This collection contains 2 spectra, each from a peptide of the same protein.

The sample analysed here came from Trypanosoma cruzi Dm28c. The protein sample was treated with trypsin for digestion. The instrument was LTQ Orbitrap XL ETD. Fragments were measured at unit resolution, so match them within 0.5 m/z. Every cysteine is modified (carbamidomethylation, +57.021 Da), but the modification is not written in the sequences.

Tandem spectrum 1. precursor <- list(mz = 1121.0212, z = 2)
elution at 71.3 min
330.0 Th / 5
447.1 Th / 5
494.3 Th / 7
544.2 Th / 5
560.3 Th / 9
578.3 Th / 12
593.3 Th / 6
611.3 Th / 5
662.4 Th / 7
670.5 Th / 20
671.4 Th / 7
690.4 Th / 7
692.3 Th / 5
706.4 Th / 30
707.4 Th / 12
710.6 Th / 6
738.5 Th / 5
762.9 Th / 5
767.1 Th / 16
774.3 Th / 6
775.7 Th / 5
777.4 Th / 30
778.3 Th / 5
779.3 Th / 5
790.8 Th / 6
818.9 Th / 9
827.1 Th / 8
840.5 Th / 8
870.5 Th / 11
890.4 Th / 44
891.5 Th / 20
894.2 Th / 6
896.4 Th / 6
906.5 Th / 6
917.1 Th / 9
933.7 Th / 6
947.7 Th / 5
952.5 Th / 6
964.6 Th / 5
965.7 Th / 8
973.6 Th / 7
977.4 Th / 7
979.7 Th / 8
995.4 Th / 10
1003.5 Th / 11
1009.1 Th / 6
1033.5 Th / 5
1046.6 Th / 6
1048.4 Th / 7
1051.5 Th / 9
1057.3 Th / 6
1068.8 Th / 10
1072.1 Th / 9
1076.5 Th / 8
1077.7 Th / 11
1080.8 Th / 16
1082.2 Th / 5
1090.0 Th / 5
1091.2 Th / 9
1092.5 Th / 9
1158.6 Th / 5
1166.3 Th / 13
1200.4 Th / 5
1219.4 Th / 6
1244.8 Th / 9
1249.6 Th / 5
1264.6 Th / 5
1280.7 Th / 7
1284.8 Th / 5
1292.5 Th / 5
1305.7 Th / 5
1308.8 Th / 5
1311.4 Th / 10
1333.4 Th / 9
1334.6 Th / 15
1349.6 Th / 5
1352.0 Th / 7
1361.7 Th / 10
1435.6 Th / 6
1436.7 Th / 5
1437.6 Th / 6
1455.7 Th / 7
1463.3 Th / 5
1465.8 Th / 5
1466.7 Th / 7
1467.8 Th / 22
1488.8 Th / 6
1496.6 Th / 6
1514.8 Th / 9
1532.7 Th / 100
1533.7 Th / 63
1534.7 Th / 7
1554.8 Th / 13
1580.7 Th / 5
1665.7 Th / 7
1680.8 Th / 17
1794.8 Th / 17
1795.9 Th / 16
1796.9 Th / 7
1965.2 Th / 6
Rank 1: EFAVDFPTDDTILAECLER (0.99)
Fragment assignments: b4 (447.1), b5-H2O (544.2), y4-NH3 (560.3), b6-NH3 (692.3), y5 (706.4), y5 iso1 (707.4), y13++ (767.1), y6 (777.4), y14++ (840.5), y7 (890.4), y7 iso1 (891.5), y8 (1003.5), y11 (1334.6), y12 (1435.6), y13 (1532.7), y13 iso1 (1533.7), y15 (1794.8), y15 iso1 (1795.9)

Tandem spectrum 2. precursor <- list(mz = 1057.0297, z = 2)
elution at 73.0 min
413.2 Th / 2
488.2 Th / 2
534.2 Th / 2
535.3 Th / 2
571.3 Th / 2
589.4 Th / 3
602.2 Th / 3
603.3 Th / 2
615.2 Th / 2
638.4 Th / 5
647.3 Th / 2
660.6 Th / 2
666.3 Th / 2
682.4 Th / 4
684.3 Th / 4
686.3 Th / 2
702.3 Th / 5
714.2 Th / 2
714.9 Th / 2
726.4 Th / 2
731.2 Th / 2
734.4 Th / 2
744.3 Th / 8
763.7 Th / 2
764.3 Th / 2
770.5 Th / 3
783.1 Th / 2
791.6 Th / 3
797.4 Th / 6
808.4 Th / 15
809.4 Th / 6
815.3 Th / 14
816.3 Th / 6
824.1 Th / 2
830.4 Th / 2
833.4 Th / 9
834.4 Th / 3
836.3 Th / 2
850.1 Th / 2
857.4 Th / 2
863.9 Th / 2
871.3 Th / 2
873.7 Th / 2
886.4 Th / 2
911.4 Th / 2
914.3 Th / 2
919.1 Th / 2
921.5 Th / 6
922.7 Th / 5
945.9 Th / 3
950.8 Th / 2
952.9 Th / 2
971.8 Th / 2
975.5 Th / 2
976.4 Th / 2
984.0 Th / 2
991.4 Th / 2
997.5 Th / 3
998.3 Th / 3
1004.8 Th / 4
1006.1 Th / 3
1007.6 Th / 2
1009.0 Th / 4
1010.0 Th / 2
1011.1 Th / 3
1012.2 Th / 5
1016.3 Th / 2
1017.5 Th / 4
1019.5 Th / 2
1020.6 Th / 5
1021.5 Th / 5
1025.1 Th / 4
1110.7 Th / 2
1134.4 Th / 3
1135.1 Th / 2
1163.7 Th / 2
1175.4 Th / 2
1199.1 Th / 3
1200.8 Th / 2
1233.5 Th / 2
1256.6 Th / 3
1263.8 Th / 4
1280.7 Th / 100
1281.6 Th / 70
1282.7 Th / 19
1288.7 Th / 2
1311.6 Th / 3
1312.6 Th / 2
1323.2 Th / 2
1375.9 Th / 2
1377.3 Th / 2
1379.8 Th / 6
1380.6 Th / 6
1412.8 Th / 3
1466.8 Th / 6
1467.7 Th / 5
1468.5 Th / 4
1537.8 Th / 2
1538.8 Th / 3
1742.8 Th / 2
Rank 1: IMSDEASVPYVIGLFTNEK (0.99)
Fragment assignments: y5 (638.4), y7 (808.4), y7 iso1 (809.4), b8-H2O (815.3), b8 (833.4), b8 iso1 (834.4), y8 (921.5), y9 (1020.6), y11 (1280.7), y11 iso1 (1281.6), y12 (1379.8), y12 iso1 (1380.6), y13 (1466.8), y13 iso1 (1467.7), y14 (1537.8)

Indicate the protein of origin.
Calpain cysteine peptidase (TCDM_09422, V5BA05).

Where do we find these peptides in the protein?
EFAVDFPTDDTILAECLER (181-199), IMSDEASVPYVIGLFTNEK (626-644).

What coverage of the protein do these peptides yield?
38 of its 665 residues (6%).